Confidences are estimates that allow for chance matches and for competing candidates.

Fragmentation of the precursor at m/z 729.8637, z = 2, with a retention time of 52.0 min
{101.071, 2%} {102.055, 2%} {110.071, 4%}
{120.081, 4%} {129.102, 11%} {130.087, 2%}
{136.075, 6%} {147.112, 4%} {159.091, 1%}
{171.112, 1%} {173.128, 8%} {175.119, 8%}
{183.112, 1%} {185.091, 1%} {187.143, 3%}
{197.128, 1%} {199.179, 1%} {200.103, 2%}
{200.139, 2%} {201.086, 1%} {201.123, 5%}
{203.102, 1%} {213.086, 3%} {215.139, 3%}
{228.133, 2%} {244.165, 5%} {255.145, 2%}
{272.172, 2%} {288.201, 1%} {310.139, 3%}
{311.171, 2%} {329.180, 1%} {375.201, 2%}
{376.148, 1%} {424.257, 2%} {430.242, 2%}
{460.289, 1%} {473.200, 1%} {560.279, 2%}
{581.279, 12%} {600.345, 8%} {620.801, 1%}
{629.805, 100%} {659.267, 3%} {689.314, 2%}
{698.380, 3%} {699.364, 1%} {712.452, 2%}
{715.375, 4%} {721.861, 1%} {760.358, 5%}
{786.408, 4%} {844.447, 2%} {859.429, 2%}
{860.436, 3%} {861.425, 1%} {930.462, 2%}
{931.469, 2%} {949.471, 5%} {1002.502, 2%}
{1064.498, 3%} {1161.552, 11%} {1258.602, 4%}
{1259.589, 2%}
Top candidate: SLPPDYADGISAPR
Estimated confidence: very strong
Lower-ranked matches: -
PTMs: none; Theoretical neutral mass: 1457.7151 Da; Mass error: -1.5 ppm; Share of listed intensity explained: 70%; Backbone bonds with an ion: 10 of 13; Measured neutral mass: 1457.713 Da; Stretches of unproven order: S1-L2, G9-I10, S11-A12
Fragment assignments: imm(Y) at 136.075, internal-GI at 171.112, a2 at 173.128, y1 at 175.119, b2-18 at 183.112, internal-PD-28 at 185.091, b2 at 201.123, internal-PD at 213.086, y2-17 at 255.145, y2 at 272.172, internal-PPD at 310.139, internal-GISA at 329.180, internal-PDY at 376.148, y4 at 430.242, internal-PPDY at 473.200, y11^2+ at 581.279, y6 at 600.345, y12-18^2+ at 620.801, y12^2+ at 629.805, internal-PPDYAD at 659.267, y7 at 715.375, y8 at 786.408, y9-18 at 931.469, y9 at 949.471, y10 at 1064.498, y11 at 1161.552, y12 at 1258.602

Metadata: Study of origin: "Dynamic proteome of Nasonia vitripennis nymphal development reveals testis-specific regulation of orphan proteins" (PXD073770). Taxon: Nasonia vitripennis. Proteomic profiling of heads, legs and testes of Nasonia vitripennis males across four successive pupal stages (white, red-eyed white, bicolor, black nymph), with a focus on testis differentiation. Each tissue and stage was sampled as three independent pools of 64 wasps. Protease: trypsin. Analysis was carried out on Q Exactive HF.